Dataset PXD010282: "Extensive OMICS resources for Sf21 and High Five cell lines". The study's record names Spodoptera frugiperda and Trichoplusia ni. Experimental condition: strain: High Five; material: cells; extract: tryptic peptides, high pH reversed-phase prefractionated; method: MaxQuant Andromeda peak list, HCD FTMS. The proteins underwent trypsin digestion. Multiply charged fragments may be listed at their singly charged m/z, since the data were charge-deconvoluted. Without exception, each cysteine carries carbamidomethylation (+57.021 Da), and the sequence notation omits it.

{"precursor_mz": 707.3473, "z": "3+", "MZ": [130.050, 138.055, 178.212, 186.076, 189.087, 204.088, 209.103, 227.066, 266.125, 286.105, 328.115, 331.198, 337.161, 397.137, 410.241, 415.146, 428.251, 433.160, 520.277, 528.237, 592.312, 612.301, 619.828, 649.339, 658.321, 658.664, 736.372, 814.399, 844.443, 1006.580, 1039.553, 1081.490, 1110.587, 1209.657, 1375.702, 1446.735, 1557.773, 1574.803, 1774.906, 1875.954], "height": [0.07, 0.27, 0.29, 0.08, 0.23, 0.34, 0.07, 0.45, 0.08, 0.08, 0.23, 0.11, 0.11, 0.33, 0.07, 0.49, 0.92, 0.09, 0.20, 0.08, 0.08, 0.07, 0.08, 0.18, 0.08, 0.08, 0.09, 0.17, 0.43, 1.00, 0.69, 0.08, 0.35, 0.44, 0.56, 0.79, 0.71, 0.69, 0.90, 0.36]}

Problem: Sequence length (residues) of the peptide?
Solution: 19 residues in total.

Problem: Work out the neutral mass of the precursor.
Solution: It comes to 2119.020 Da, via (m/z − 1.00728) × 3.

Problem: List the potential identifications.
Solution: [Acetyl]-SDTSLQAHQAPKEEQPPSK - high

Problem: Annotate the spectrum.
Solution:
331.198	y3
428.251	y4
814.399	y7
1039.553	y9
520.277	y9²⁺
1110.587	y10
619.828	y11²⁺
1375.702	y12
1446.735	y13
1574.803	y14
844.443	y15²⁺
1774.906	y16
592.312	y16³⁺
1875.954	y17
130.050	b1
433.160	b4
1081.490	b10
410.241	y4-H2O
1557.773	y14-NH3
227.066	b2-H2O
328.115	b3-H2O
415.146	b4-H2O
528.237	b5-H2O
189.087	internal-TS
209.103	internal-AH
266.125	internal-HQ
337.161	internal-QAH
612.301	internal-PKEEQ